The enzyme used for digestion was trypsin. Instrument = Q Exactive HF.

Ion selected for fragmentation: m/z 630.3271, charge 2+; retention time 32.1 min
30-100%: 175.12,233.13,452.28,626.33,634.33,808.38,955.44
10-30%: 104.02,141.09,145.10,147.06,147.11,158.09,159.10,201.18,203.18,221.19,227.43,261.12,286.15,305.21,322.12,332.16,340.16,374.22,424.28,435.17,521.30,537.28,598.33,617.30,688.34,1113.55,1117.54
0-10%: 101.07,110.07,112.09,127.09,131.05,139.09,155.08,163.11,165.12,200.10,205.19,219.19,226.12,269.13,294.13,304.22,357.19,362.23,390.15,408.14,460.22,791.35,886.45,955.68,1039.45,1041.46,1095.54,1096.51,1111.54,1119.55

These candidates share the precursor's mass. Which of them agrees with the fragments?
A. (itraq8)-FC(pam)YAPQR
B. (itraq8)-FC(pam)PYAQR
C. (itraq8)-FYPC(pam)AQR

B, (itraq8)-FC(pam)PYAQR.

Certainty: high, 90%
Ions assigned:
101.07,imm(Q)
112.09,imm(R-NH3)
158.09,y1-NH3
175.12,y1
286.15,y2-NH3
305.21,whole tag
332.16,int. PYA
357.19,y3-NH3
374.22,y3
424.28,a1
435.17,int. C(pam)PY
452.28,b1
460.22,int. PYAQ
537.28,y4
598.33,a2
617.30,y5-NH3
626.33,b2
634.33,y5
791.35,y6-NH3
808.38,y6
886.45,b4